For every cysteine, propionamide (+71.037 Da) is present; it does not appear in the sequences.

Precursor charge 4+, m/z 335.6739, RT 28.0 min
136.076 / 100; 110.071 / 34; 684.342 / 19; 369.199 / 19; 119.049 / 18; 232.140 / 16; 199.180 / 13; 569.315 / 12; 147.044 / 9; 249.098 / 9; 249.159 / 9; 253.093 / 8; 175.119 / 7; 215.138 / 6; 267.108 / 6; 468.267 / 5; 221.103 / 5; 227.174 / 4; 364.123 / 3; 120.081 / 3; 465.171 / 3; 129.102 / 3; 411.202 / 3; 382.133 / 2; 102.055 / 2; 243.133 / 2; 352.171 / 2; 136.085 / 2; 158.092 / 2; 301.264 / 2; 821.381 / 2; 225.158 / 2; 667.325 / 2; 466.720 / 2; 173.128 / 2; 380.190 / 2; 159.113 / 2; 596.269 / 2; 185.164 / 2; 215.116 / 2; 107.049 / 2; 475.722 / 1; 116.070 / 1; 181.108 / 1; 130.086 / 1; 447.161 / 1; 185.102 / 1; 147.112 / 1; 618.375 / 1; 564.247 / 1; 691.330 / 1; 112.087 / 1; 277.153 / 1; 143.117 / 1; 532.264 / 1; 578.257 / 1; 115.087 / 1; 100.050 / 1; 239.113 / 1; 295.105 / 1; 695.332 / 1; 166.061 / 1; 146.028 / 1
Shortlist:
- YLLEHDTVHGR (0.99)
Chemical formula: C59H90N18O18
Share of listed intensity explained: 79%
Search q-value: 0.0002
From protein: Glyceraldehyde-3-phosphate dehydrogenase (PANT1444_LOCUS10262, A0A7S0EMD8)
Measured neutral mass: 1338.666 Da
Order not fixed by the main ion series: Y1-L2
Interpreted peaks: immonium E at 102.055, immonium H at 110.071, immonium R-NH3 at 112.087, immonium Y at 136.076, y1-NH3 at 158.092, y1 at 175.119, y3++ at 185.102, int(LL-CO) at 199.180, y2-NH3 at 215.116, int(LE-CO) at 215.138, int(LL) at 227.174, y2 at 232.140, int(EH-CO) at 239.113, int(LE) at 243.133, int(EH-H2O) at 249.098, a2 at 249.159, int(HD) at 253.093, int(EH) at 267.108, b2 at 277.153, y3-NH3 at 352.171, int(EHD-H2O) at 364.123, y3 at 369.199, int(LEH) at 380.190, int(EHD) at 382.133, y7++ at 411.202, y8-H2O++ at 466.720, y4 at 468.267, y8++ at 475.722, y9++ at 532.264, y5 at 569.315, y6 at 684.342

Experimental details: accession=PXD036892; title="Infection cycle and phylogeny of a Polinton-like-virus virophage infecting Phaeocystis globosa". Conditions of this sample: method: Q Exactive HF. The digest was prepared with trypsin. Fragmentation by HCD.